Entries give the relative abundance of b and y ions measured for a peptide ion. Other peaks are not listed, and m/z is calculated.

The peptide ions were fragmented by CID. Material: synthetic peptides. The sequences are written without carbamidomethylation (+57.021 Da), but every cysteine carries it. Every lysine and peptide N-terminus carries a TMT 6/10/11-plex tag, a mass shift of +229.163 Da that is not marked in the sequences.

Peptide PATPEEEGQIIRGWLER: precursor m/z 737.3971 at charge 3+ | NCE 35
  304.1616 <20> "y2"
  398.2601 <143> "b2"
  408.7274 <10> "y6++"
  417.2456 <31> "y3"
  465.2694 <20> "y7++"
  499.3078 <336> "b3"
  521.8115 <31> "y8++"
  585.8408 <10> "y9++"
  596.3605 <20> "b4"
  603.3250 <71> "y4"
  614.3515 <408> "y10++"
  660.3464 <285> "y5"
  678.8727 <560> "y11++"
  725.4031 <224> "b5"
  743.3940 <122> "y12++"
  775.9224 <92> "b12++"
  804.4332 <71> "b13++"
  807.9153 <31> "y13++"
  816.4475 <20> "y6"
  854.4457 <296> "b6"
  856.4418 <500> "y14++"
  897.4728 <194> "b14++"
  906.9656 <163> "y15++"
  929.5316 <20> "y7"
  942.4841 <112> "y16++"
  954.0148 <224> "b15++"
  983.4883 <285> "b7"
  1018.5361 <999> "b16++"
  1040.5098 <51> "b8"
  1042.6156 <20> "y8"
  1168.5684 <92> "b9"
  1170.6742 <20> "y9"
  1227.6957 <31> "y10"
  1281.6525 <20> "b10"
  1394.7365 <10> "b11"

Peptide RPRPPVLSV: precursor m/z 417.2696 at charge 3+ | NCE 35
  193.6393 <20> "b1++"
  205.1183 <90> "y2"
  320.2162 <30> "b3++"
  368.7426 <60> "b4++"
  384.2423 <999> "y7++"
  386.2713 <70> "b1"
  466.8032 <190> "b6++"
  483.3241 <20> "b2"
  523.3452 <589> "b7++"
  566.8613 <380> "b8++"
  611.3763 <20> "y6"
  864.5302 <10> "y8"

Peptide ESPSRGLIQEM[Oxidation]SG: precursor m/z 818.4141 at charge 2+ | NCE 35
  663.8644 <60> "b10++"
  737.3821 <20> "b11++"
  780.8981 <10> "b12++"
  786.4307 <999> "b5"
  1069.6204 <20> "b8"
  1277.6155 <10> "y12"

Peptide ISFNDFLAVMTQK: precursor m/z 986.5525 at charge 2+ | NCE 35
  343.2543 <130> "b1"
  376.2757 <150> "y1"
  430.2863 <90> "b2"
  504.3343 <100> "y2"
  577.3547 <70> "b3"
  605.3820 <250> "y3"
  691.3976 <110> "b4"
  736.4225 <509> "y4"
  806.4246 <999> "b5"
  835.4909 <290> "y5"
  906.5280 <410> "y6"
  953.4930 <280> "b6"
  1019.6121 <200> "y7"
  1066.5770 <330> "b7"
  1137.6141 <390> "b8"
  1166.6805 <739> "y8"
  1236.6826 <350> "b9"
  1281.7074 <110> "y9"
  1367.7230 <150> "b10"
  1395.7504 <130> "y10"
  1468.7708 <40> "b11"
  1542.8187 <70> "y11"
  1596.8293 <50> "b12"
  1629.8508 <260> "y12"

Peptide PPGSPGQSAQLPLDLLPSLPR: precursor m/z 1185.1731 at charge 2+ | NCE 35
  472.2878 <10> "y4"
  481.2972 <40> "b3"
  568.3292 <200> "b4"
  569.3406 <300> "y5"
  665.3820 <20> "b5"
  682.4246 <80> "y6"
  722.4034 <30> "b6"
  795.5087 <999> "y7"
  850.4620 <110> "b7"
  901.5121 <20> "y17++"
  910.5356 <80> "y8"
  937.4941 <70> "b8"
  1008.5312 <100> "b9"
  1023.6197 <20> "y9"
  1120.6725 <500> "y10"
  1136.5897 <280> "b10"
  1233.7566 <150> "y11"
  1249.6738 <440> "b11"
  1346.7266 <30> "b12"
  1361.8151 <50> "y12"
  1432.8522 <90> "y13"
  1459.8107 <50> "b13"
  1519.8843 <120> "y14"
  1574.8376 <629> "b14"
  1647.9429 <10> "y15"
  1687.9216 <80> "b15"
  1704.9644 <30> "y16"
  1801.0057 <200> "b16"
  1802.0171 <470> "y17"
  1889.0491 <30> "y18"
  1946.0706 <40> "y19"
  1985.0905 <10> "b18"

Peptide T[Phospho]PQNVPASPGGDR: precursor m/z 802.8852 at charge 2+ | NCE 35
  411.1842 <330> "b1"
  501.2416 <90> "y5"
  588.2736 <40> "y6"
  636.2955 <30> "b3"
  659.3107 <10> "y7"
  750.3385 <70> "b4"
  756.3635 <440> "y8"
  849.4069 <250> "b5"
  855.4319 <80> "y9"
  969.4749 <50> "y10"
  1017.4968 <30> "b7"
  1104.5288 <10> "b8"
  1194.5862 <999> "y12"
  1430.6515 <40> "b12"

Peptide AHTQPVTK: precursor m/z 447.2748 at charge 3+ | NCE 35
  239.1653 <10> "y2++"
  270.1606 <20> "b3++"
  288.6996 <10> "y3++"
  301.2073 <40> "b1"
  334.1899 <470> "b4++"
  337.2259 <999> "y4++"
  376.2757 <90> "y1"
  382.7163 <60> "b5++"
  401.2552 <80> "y5++"
  432.2505 <370> "b6++"
  477.3234 <350> "y2"
  482.7743 <30> "b7++"
  539.3139 <80> "b3"
  576.3918 <60> "y3"
  667.3725 <420> "b4"
  673.4446 <370> "y4"
  764.4252 <30> "b5"

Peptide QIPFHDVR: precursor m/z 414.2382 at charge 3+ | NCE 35
  274.1874 <629> "y2"
  358.2288 <180> "b1"
  385.7008 <100> "y6++"
  389.2143 <150> "y3"
  426.7501 <90> "b5++"
  471.3128 <500> "b2"
  484.2636 <999> "b6++"
  526.2732 <250> "y4"
  673.3416 <80> "y5"
  715.4340 <200> "b4"
  770.3944 <50> "y6"

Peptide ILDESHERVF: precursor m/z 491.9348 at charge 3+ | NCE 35
  166.0863 <106> "y1"
  265.1547 <15> "y2"
  343.2543 <76> "b1"
  344.1823 <651> "y5++"
  387.6983 <787> "y6++"
  421.2558 <151> "y3"
  452.2196 <530> "y7++"
  456.3383 <166> "b2"
  462.7531 <197> "b6++"
  509.7331 <30> "y8++"
  527.2744 <91> "b7++"
  550.2984 <590> "y4"
  566.2751 <30> "y9++"
  571.3653 <999> "b3"
  605.3249 <151> "b8++"
  654.8591 <424> "b9++"
  687.3573 <166> "y5"
  700.4079 <590> "b4"
  774.3893 <61> "y6"
  787.4399 <242> "b5"

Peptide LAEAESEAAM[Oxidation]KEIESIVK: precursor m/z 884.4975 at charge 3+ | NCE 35
  343.2543 <250> "b1"
  376.2757 <500> "y1"
  475.3441 <500> "y2"
  543.3340 <500> "b3"
  675.4603 <500> "y4"
  743.4137 <500> "b5"
  804.5028 <500> "y5"
  811.4836 <250> "y10++"
  830.4457 <250> "b6"
  847.0021 <500> "y11++"
  867.9528 <250> "b12++"
  917.5869 <250> "y6"
  959.4883 <250> "b7"
  1055.0793 <500> "y15++"
  1155.1191 <250> "y17++"
  1248.5979 <999> "b10"

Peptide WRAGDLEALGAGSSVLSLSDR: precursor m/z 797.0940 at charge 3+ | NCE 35
  286.6790 <10> "b2++"
  322.1975 <40> "b3++"
  377.1779 <80> "y3"
  408.2217 <549> "b5++"
  416.2495 <30> "b1"
  438.7429 <10> "y8++"
  464.7637 <60> "b6++"
  482.2589 <10> "y9++"
  490.2620 <110> "y4"
  510.7697 <10> "y10++"
  529.2850 <659> "b7++"
  546.2882 <20> "y11++"
  564.8036 <729> "b8++"
  572.3506 <50> "b2"
  574.7990 <30> "y12++"
  577.2940 <290> "y5"
  621.3456 <669> "b9++"
  631.3409 <40> "y13++"
  643.3878 <40> "b3"
  649.8564 <999> "b10++"
  666.8595 <40> "y14++"
  685.3749 <869> "b11++"
  690.3781 <450> "y6"
  700.4092 <50> "b4"
  713.8857 <320> "b12++"
  731.3808 <70> "y15++"
  757.4017 <370> "b13++"
  789.4465 <110> "y7"
  800.9177 <110> "b14++"
  815.4362 <160> "b5"
  845.4363 <30> "y17++"
  850.4519 <290> "b15++"
  873.9471 <30> "y18++"
  876.4785 <340> "y8"
  906.9939 <340> "b16++"
  909.4656 <50> "y19++"
  928.5202 <60> "b6"
  950.5099 <210> "b17++"
  963.5106 <270> "y9"
  987.5162 <40> "y20++"
  1007.0519 <120> "b18++"
  1020.5320 <639> "y10"
  1050.5680 <60> "b19++"
  1057.5629 <120> "b7"
  1091.5691 <220> "y11"
  1108.0814 <280> "b20++"
  1128.6000 <210> "b8"
  1148.5906 <629> "y12"
  1241.6840 <110> "b9"
  1261.6747 <90> "y13"
  1298.7054 <50> "b10"
  1332.7118 <80> "y14"
  1369.7426 <30> "b11"
  1426.7640 <20> "b12"
  1574.8384 <130> "y16"

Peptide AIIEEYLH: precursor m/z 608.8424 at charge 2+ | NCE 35
  269.1608 <90> "y2"
  301.2073 <20> "b1"
  414.2914 <50> "b2"
  432.2242 <70> "y3"
  527.3754 <70> "b3"
  561.2667 <60> "y4"
  656.4180 <150> "b4"
  690.3093 <10> "y5"
  785.4606 <390> "b5"
  803.3934 <20> "y6"
  916.4775 <20> "y7"
  948.5240 <549> "b6"
  1061.6080 <999> "b7"

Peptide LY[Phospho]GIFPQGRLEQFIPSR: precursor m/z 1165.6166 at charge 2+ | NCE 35
  343.2543 <70> "b1"
  359.2037 <330> "y3"
  472.2878 <160> "y4"
  586.2839 <110> "b2"
  619.3562 <120> "y5"
  643.3054 <160> "b3"
  714.3913 <80> "y12++"
  727.8915 <30> "b10++"
  747.4148 <619> "y6"
  756.3895 <390> "b4"
  787.9255 <80> "y13++"
  792.4128 <80> "b11++"
  844.4676 <40> "y14++"
  856.4421 <60> "b12++"
  872.9783 <180> "y15++"
  876.4574 <260> "y7"
  903.4579 <889> "b5"
  929.9764 <210> "b13++"
  986.5184 <450> "b14++"
  989.5414 <250> "y8"
  994.4931 <120> "y16++"
  1000.5106 <40> "b6"
  1035.0448 <50> "b15++"
  1078.5608 <100> "b16++"
  1128.5692 <230> "b7"
  1145.6426 <40> "y9"
  1185.5907 <60> "b8"
  1202.6641 <200> "y10"
  1330.7227 <30> "y11"
  1341.6918 <140> "b9"
  1427.7754 <999> "y12"
  1454.7759 <150> "b10"
  1574.8438 <270> "y13"
  1583.8185 <519> "b11"
  1687.9279 <30> "y14"
  1711.8771 <130> "b12"
  1744.9493 <100> "y15"
  1858.9454 <170> "b13"
  1972.0295 <839> "b14"
  1987.9790 <40> "y16"